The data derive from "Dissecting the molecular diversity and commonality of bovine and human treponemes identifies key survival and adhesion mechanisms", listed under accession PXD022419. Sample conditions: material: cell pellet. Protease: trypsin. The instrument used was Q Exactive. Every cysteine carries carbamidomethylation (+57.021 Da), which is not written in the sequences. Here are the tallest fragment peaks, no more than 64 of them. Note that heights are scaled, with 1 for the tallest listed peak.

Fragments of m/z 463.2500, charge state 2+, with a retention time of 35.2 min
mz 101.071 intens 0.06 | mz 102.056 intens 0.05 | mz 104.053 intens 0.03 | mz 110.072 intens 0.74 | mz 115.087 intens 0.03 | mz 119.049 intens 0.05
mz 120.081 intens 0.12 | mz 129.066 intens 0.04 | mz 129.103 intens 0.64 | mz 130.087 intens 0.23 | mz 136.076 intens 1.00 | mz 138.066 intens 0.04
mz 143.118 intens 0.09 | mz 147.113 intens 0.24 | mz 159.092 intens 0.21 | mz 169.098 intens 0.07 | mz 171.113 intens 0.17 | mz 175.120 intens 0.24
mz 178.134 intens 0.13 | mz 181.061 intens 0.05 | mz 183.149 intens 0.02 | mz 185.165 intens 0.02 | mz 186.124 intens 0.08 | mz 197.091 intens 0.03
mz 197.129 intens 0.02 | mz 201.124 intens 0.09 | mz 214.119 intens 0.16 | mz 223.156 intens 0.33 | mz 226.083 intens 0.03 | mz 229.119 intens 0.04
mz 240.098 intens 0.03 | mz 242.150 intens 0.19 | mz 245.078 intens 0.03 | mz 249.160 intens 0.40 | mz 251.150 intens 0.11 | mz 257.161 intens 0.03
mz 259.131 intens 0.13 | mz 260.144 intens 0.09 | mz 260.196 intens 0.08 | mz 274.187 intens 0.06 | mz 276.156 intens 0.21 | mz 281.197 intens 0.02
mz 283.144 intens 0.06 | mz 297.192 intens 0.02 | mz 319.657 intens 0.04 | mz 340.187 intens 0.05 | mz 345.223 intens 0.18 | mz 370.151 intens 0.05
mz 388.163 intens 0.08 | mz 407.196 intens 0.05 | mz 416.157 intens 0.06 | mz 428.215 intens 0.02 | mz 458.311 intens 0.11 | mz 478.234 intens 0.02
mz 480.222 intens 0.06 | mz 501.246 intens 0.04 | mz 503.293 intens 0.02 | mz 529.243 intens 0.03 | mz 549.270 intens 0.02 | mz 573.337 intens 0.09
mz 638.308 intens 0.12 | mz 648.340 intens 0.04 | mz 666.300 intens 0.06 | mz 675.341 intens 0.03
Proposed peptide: HIGDGWIK (0.99)
Calculated monoisotopic mass: 924.4818 Da; Matched intensity: 38%; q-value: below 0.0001; Source protein: Alpha-1,4 glucan phosphorylase (HMPREF9195_00355, A0AA87NN68); Position in protein: 482-489; Residues the ladder does not order: H1-I2, G3-D4
Fragment annotation: imm. H = 110.072, y1-H2O = 129.103, y1-NH3 = 130.087, y1 = 147.113, imm. W = 159.092, a2 = 223.156, b2 = 251.150, y2 = 260.196, int. GDGW = 416.157, b5 = 480.222, y4 = 503.293, a6 = 638.308, b6 = 666.300, y6 = 675.341
Probably co-isolated: VNVDEQQDLAVR (3+, m/z 462.57): y1 = 175.120, b2 = 214.119, y2 = 274.187, y3 = 345.223, b4 = 428.215, y4 = 458.311, y5 = 573.337